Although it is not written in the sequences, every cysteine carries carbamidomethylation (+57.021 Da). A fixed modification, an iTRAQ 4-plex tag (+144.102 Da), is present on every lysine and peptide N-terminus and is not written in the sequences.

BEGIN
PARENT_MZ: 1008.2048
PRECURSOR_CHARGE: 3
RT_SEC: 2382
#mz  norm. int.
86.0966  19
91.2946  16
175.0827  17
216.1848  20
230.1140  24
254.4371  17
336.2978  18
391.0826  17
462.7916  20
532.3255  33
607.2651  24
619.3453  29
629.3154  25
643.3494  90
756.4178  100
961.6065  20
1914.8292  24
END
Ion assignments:
532.33 y4
619.35 y5
756.42 y6
643.35 b5
216.18 a1
230.11 TQ internal
86.10 imm. L/I
Ranked matches:
#1 VVQGDIGEANEDVTQIVEILHSGPSK (confidence 0.60)
#2 anything else (confidence 0.40)
Measured neutral mass: 3021.593 Da

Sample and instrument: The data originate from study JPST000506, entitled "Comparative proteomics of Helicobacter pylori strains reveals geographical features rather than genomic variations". Recorded for this sample: organism: Helicobacter pylori. Proteolytic enzyme: trypsin.